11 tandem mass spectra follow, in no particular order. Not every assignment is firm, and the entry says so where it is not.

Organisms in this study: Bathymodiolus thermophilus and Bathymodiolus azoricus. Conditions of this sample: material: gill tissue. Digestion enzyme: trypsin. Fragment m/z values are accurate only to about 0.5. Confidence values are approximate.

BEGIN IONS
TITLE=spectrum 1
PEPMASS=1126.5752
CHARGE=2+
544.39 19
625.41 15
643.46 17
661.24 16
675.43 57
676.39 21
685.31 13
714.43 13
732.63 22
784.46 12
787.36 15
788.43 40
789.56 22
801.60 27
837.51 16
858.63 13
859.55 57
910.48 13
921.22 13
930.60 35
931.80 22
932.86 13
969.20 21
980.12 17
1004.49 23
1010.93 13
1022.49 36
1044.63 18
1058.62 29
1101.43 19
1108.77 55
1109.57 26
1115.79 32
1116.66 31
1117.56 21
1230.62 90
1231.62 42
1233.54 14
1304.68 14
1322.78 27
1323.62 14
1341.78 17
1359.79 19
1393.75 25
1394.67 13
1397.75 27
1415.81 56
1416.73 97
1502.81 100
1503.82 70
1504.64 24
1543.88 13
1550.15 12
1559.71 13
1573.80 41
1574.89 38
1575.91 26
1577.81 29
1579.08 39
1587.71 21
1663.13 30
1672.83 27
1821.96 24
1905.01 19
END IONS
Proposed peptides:
* TLTYTVASGQN(+0.98)GQAAINETALK, good
Modified residues: deamidation on N11 | Calculated monoisotopic mass: 2251.1332 Da | Intensity explained: 59% | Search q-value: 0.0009 | Stretches of unproven order: T1-T3, Y4-T5, G9-Q10, N17-K22
Peak identities: y5-NH3 544.39, y6 675.43, y6 13C 676.39, y16++ 787.36, y7 788.43, y7 13C 789.56, b8 837.51, y8 859.55, y9 930.60, y19++ 969.20, b10-H2O 1004.49, b10 1022.49, y10 1058.62, y11 1115.79, y12 1230.62, y12 13C 1231.62, b13-H2O 1304.68, b13 1322.78, b13 13C 1323.62, y13-NH3 1341.78, b14 1393.75, b14 13C 1394.67, y14-H2O 1397.75, y14 1415.81, y15 1502.81, y15 13C 1503.82, y16 1573.80, y16 13C 1574.89, b16 1577.81, y17 1672.83, b19-NH3 1905.01

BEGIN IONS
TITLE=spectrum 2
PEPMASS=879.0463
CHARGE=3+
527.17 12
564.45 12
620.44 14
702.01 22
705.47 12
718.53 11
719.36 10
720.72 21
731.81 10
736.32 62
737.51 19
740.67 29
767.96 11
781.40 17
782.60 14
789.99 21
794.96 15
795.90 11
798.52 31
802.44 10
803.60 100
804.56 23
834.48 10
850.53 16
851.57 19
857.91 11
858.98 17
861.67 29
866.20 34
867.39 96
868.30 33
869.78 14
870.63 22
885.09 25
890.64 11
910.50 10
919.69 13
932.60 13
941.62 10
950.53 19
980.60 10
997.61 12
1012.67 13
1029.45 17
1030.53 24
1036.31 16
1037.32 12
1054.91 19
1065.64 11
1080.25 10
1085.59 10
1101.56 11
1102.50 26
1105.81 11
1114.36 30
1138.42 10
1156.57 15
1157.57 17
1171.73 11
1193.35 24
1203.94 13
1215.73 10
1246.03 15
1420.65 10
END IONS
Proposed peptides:
* NGNQIDGVTDAATYNAYMN(+0.98)GGSEGSK, good
Modified residues: deamidation on N19 | Calculated monoisotopic mass: 2634.1140 Da | Intensity explained: 47% | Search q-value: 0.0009 | Stretches of unproven order: N1-I5, D6-V8, T9-A11, T13-Y14, N19-G20, G21-K26
Peak identities: b5 527.17, y6 564.45, y8 736.32, y8 13C 737.51, y14++ 740.67, b15++ 767.96, b8-NH3 781.40, b8 798.52, b16++ 803.60, y9 867.39, y9 13C 868.30, b17++ 885.09, y18++ 919.69, b18-H2O++ 941.62, b18++ 950.53, y10 1030.53, y21++ 1054.91, b11 1085.59, y11 1101.56, b12 1156.57, y12 1215.73, b14 1420.65

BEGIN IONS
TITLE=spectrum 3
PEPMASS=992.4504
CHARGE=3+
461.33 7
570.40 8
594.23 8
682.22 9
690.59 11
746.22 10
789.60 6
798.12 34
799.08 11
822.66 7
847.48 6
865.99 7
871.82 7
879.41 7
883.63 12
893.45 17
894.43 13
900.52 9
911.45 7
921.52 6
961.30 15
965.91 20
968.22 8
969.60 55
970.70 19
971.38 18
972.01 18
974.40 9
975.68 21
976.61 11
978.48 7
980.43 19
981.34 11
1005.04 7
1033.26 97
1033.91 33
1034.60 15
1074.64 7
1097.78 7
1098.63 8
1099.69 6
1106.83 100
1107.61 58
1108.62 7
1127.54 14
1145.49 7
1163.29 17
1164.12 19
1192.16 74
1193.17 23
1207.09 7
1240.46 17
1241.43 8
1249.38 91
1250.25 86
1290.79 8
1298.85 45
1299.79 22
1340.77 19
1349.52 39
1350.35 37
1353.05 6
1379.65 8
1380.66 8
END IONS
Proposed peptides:
* MM(+15.99)TVN(+0.98)GLFGAGDAVGGTPHAFSSGSFTEGR, speculative
* M(+15.99)MTVN(+0.98)GLFGAGDAVGGTPHAFSSGSFTEGR, speculative
Positional isomers that this scan does not fully resolve.
Peak identities for the leading candidate: b4-H2O 461.33, b5 594.23, y13++ 690.59, b7-H2O 746.22, y16++ 798.12, b8-H2O 893.45, b8 911.45, b9 968.22, y22++ 1033.26, y10 1074.64, y23++ 1106.83, y11-H2O 1127.54, y11 1145.49, y24++ 1163.29, y26++ 1249.38, y27++ 1298.85, y28++ 1349.52, y13 1379.65, y13 13C 1380.66

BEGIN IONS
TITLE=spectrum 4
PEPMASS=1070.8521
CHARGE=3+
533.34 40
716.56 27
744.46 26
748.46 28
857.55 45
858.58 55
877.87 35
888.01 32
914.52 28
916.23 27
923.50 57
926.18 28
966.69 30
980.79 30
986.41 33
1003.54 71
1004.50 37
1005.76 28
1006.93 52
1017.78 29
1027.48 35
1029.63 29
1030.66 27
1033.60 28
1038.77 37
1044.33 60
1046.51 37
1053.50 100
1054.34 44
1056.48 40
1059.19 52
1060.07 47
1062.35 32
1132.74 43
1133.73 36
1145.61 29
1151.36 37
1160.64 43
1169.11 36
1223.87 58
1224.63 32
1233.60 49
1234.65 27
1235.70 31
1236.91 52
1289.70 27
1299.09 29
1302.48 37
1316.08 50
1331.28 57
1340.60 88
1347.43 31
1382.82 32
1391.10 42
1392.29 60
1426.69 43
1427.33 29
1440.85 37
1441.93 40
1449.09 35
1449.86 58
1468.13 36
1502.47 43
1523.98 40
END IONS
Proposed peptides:
* ISNDKDALGENDNDFLTNTEQQTITATLK isolated at M+1, speculative
* ISNDKDALGENDNDFLTN(+0.98)TEQQTITATLK, speculative
* ISNDKDALGENDN(+0.98)DFLTNTEQQTITATLK, speculative
* ISNDKDALGENDNDFLTNTEQ(+0.98)QTITATLK, speculative
Peak identities for the leading candidate: y5 533.34, b7 744.46, b8 857.55, b9 914.52, y9 1003.54, y9 13C 1004.50, y18++ 1027.48, y10 1132.74, y10 13C 1133.73, y11 or y22++ 1233.60, y25++ 1391.10

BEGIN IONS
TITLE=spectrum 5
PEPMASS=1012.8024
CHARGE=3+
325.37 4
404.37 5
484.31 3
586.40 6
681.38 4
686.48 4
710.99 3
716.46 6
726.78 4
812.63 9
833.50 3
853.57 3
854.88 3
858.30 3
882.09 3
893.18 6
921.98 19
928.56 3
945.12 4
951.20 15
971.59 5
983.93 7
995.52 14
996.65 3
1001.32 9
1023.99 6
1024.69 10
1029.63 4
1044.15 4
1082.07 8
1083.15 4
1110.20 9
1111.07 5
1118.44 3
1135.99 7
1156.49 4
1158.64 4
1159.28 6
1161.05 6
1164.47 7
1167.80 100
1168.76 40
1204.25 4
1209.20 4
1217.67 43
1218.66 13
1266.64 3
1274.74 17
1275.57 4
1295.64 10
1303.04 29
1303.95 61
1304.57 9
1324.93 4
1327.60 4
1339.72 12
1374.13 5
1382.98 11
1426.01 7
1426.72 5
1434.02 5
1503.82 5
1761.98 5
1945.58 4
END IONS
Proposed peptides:
* SVSSAGDVN(+0.98)GDGLDDLIVGAYQADPDNKDK, good
Modified residues: deamidation on N9 | Calculated monoisotopic mass: 3035.3843 Da | Intensity explained: 39% | Stretches of unproven order: S4-A5, D7-V8, G10-D11, L13-D14, D15-L16, V18-D24, P25-K30
Peak identities: y13++ 710.99, y6 716.46, y27+++ 921.98, y28+++ 951.20, y29+++ 983.93, y18++ 995.52, y19++ 1023.99, y21++ 1110.20, y22-H2O++ 1158.64, b24++ 1161.05, y22++ 1167.80, y24++ 1274.74, y25++ 1303.04, y12-NH3 1304.57, b16 1503.82, y16 1761.98

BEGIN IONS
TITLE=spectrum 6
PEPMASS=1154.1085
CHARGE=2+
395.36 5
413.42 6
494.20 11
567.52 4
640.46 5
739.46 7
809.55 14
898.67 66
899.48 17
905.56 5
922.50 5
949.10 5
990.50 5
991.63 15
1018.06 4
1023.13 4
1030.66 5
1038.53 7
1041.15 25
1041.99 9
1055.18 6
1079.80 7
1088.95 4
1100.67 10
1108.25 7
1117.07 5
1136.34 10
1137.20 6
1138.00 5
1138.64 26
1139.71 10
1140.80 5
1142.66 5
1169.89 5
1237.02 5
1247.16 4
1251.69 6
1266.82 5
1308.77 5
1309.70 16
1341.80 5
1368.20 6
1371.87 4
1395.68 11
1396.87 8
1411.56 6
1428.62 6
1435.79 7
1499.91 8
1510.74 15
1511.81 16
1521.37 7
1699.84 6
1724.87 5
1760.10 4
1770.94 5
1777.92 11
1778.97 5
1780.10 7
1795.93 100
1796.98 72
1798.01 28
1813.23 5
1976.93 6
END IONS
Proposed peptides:
* LIVSVPTSN(+0.98)SGITDIAGNAYSVK, good
Modified residues: deamidation on N9 | Calculated monoisotopic mass: 2306.2006 Da | Intensity explained: 61% | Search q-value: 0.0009 | Stretches of unproven order: P6-S8, T13-D14, A16-N18, A19-K23
Peak identities: b4-H2O 395.36, b4 413.42, b5-H2O 494.20, y5 567.52, y8 809.55, y18++ 898.67, y9-NH3 905.56, y9 922.50, y20++ 991.63, b11-H2O 1038.53, y21++ 1041.15, y11 1138.64, y11 13C 1139.71, b12 1169.89, y12 1251.69, y13 1308.77, y14 1395.68, y14 13C 1396.87, y15 1510.74, y15 13C 1511.81, y18-H2O 1777.92, y18 1795.93, y18 13C 1796.98

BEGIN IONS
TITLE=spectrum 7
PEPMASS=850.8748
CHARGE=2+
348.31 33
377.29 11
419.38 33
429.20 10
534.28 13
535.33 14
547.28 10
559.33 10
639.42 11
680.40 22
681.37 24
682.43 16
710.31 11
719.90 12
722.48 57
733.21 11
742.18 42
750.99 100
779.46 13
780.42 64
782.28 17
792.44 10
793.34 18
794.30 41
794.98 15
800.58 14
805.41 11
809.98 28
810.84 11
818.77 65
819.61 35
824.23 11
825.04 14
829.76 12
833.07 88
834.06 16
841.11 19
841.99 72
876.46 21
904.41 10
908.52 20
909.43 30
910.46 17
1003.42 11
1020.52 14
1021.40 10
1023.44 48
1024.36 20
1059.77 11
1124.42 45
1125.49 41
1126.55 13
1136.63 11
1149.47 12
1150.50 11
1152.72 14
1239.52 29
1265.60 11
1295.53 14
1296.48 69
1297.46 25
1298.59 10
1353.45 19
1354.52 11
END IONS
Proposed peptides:
* LSGFGDTNEVM(+15.99)N(+0.98)ASNK, good
* LSGFGDTN(+0.98)EVM(+15.99)NASNK, speculative
Positional isomers that this scan does not fully resolve.
Modified residues: oxidation on M11 and deamidation on N12 | Calculated monoisotopic mass: 1699.7359 Da | Intensity explained: 57% | Stretches of unproven order: S14-K16
Peak identities for the leading candidate: y3 348.31, a4 377.29, y4 419.38, y5 534.28, b6-H2O 559.33, y6 681.37, y13++ 722.48, y14++ 750.99, y7 780.42, b8 792.44, y15++ 794.30, precursor-H2O++ 841.99, b9-NH3 904.41, y8 909.43, y8 13C 910.46, b10-NH3 1003.42, b10 1020.52, b10 13C 1021.40, y9 1023.44, y9 13C 1024.36, y10 1124.42, y10 13C 1125.49, b11-H2O 1149.47, y11 1239.52, b12-NH3 1265.60, y12 1296.48, y12 13C 1297.46, b13 1353.45, b13 13C 1354.52

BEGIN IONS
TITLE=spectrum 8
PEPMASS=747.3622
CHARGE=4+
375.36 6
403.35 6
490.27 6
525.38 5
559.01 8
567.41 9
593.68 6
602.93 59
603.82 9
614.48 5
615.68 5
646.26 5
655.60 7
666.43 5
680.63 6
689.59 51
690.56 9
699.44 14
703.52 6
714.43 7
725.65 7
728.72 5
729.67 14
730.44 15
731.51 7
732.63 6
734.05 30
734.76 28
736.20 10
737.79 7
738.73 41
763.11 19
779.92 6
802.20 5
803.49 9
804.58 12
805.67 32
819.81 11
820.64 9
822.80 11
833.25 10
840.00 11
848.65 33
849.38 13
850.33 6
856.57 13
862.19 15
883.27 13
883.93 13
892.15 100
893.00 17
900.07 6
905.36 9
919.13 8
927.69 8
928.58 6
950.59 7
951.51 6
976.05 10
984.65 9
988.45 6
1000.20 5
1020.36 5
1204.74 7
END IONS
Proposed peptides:
* VGVFTQN(+0.98)GSQNASGNFFNKPSTNVNASAK, fair
* VGVFTQNGSQN(+0.98)ASGNFFNKPSTNVNASAK, speculative
* VGVFTQNGSQ(+0.98)NASGNFFNKPSTNVNASAK, speculative
Positional isomers that this scan does not fully resolve.
Peak identities for the leading candidate: b4 403.35, y5 490.27, y11++ 559.01, b11++ 567.41, b12++ 602.93, y13++ 689.59, y7 703.52, b7-NH3 730.44, b7-NH3 13C 731.51, y14++ 763.11, y8 or b8 804.58, b16++ 805.67, y15++ 819.81, y16++ 848.65, y25+++ 862.19, y17++ 892.15, y19++ 984.65, y10 988.45, b19++ 1000.20, b12 1204.74

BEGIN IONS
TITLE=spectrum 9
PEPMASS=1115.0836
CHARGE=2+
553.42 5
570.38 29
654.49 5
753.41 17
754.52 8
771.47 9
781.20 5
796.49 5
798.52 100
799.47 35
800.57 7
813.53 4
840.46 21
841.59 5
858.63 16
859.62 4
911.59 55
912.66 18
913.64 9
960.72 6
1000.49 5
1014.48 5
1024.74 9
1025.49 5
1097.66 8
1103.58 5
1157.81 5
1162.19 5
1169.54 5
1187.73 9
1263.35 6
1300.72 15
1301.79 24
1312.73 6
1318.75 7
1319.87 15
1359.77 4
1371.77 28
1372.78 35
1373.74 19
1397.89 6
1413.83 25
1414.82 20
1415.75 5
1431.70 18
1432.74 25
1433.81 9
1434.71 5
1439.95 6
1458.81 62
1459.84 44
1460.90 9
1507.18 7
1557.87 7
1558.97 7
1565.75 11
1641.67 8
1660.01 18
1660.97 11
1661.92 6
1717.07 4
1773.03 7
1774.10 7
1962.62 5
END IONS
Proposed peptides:
* N(+0.98)EIVGGTVSPSYILPMPGLQR, fair
Peak identities: y5 570.38, b7-H2O 654.49, b8-H2O 753.41, b8 771.47, y7 798.52, y7 13C 799.47, b9-H2O 840.46, b9 or y16++ 858.63, y8 911.59, y8 13C 912.66, a11 1014.48, y9 1024.74, b11-NH3 1025.49, y10 1187.73, b13-H2O 1300.72, b13-NH3 1301.79, b13 1318.75, y12 1371.77, b14-H2O 1413.83, b14 1431.70, y13 1458.81, y13 13C 1459.84, y14 1557.87, y14 13C 1558.97, b16 1660.01, b16 13C 1660.97, y17 1773.03, y17 13C 1774.10

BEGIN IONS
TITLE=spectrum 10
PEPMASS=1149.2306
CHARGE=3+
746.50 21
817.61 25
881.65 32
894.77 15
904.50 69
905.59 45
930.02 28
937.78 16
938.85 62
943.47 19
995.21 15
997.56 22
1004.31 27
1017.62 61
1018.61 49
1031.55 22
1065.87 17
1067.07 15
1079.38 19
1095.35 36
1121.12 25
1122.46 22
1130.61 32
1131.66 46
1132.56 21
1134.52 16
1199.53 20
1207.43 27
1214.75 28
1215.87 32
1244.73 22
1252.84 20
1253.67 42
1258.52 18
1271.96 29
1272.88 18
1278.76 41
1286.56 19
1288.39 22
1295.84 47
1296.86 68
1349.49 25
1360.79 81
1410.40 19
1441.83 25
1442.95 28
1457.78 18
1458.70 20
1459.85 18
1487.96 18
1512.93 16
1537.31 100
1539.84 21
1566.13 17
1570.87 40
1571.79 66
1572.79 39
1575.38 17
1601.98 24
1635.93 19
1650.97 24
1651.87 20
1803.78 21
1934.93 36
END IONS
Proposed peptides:
* DLAGN(+0.98)GVVESSNNQAIDTM(+15.99)APTLIISDDNVGAVK, speculative
* DLAGNGVVESSNN(+0.98)QAIDTM(+15.99)APTLIISDDNVGAVK, speculative
* DLAGNGVVESSN(+0.98)NQAIDTM(+15.99)APTLIISDDNVGAVK, speculative
* DLAGNGVVESSNNQ(+0.98)AIDTM(+15.99)APTLIISDDNVGAVK, speculative
Positional isomers that this scan does not fully resolve.
Peak identities for the leading candidate: y8 817.61, y9 904.50, y9 13C 905.59, y18++ 938.85, b10 943.47, y19++ 995.21, y10 1017.62, y10 13C 1018.61, y11 1130.61, b13 1258.52, b25++ 1271.96, y25++ 1295.84, y14 1441.83, b15 1457.78, y29++ 1487.96, y15 1512.93, b16 1570.87

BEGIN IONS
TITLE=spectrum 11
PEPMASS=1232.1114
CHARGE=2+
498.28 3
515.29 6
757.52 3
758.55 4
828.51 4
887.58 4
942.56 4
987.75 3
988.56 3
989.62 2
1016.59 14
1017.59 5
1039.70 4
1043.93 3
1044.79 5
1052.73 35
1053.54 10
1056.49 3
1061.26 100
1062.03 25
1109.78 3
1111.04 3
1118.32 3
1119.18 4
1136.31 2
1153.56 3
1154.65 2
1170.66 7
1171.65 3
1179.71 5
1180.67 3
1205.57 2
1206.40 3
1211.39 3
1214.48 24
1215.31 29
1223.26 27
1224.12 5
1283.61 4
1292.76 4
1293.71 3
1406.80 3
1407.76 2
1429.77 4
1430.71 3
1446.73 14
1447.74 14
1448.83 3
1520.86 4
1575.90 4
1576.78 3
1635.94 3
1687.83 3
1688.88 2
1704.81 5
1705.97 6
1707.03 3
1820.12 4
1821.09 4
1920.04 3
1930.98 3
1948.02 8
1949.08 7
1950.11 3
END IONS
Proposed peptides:
* LIDFLREEYINNNANQPNER isolated at M+1, firm
Modified residues: none | Calculated monoisotopic mass: 2461.1986 Da | Intensity explained: 57% | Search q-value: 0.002 | Stretches of unproven order: L1-D3, L5-R6, P17-R20
Peak identities: y4-NH3 498.28, y4 515.29, y6 757.52, b6 758.55, y7 828.51, b7 887.58, y8 942.56, y16++ 987.75, b8 1016.59, b8 13C 1017.59, y9 1056.49, y17++ 1061.26, y10-NH3 1153.56, y10-NH3 13C 1154.65, y10 1170.66, y10 13C 1171.65, b9 1179.71, b9 13C 1180.67, y11 1283.61, b10 1292.76, b10 13C 1293.71, b11 1406.80, b11 13C 1407.76, y12-NH3 1429.77, y12-NH3 13C 1430.71, y12 1446.73, y12 13C 1447.74, b12 1520.86, y13 1575.90, y13 13C 1576.78, y14 1704.81, b14 1705.97, b14 13C 1707.03, b15 1820.12, b15 13C 1821.09, a16 1920.04, b16-NH3 1930.98, b16 1948.02, b16 13C 1949.08